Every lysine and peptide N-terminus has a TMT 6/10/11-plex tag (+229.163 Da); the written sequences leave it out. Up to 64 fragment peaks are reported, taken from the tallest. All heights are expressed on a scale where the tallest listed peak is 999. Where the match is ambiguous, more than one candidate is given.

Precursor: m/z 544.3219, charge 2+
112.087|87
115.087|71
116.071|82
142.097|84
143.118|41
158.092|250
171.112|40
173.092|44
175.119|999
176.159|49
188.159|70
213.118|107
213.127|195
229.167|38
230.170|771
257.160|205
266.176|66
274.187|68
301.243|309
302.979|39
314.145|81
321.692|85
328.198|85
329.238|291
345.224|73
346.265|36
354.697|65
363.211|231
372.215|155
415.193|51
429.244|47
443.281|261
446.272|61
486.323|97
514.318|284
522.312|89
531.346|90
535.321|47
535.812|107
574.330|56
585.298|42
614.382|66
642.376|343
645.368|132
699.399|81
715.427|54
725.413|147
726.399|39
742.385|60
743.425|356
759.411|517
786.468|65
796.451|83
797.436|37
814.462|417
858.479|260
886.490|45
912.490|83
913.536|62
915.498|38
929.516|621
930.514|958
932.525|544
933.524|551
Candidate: VNAQTAVR [0.99]
Modifications: only the fixed ones
Precursor error: -5.1 ppm
Explained intensity: 59%
Cleavages seen: 7 of 7
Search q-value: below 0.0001
Source protein: Myomesin 2 (MYOM2, F7AS17)
Location: 559-566
Protein's organism: Equus caballus
Measured neutral mass: 1086.629 Da
Annotated peaks:
112.087	imm R-NH3
143.118	internal-AV-CO
158.092	y1-NH3
171.112	internal-AV
173.092	internal-TA
175.119	y1
230.170	whole tag
257.160	y2-NH3
274.187	y2
301.243	a1
314.145	internal-NAQ
328.198	y3-NH3
329.238	b1
345.224	y3
415.193	internal-NAQT
429.244	y4-NH3
443.281	b2
446.272	y4
486.323	a3
514.318	b3
535.321	parent-H2O++
535.812	parent-NH3++
574.330	y5
614.382	a4
642.376	b4
645.368	y6
715.427	a5
725.413	b5-H2O
726.399	b5-NH3
742.385	y7-NH3
743.425	b5
759.411	y7
786.468	a6
796.451	b6-H2O
797.436	b6-NH3
814.462	b6
913.536	b7

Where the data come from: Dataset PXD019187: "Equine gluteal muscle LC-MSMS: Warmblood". Derived from Equus caballus. Sample details: strain: Warmblood; material: gluteus medius muscle; mixed groups: myofibrillar myopathy and control horses in one TMT10 set; extract: RIPA buffer protein extract, tryptic peptides. Proteolytic enzyme: trypsin. The instrument was Q Exactive HF.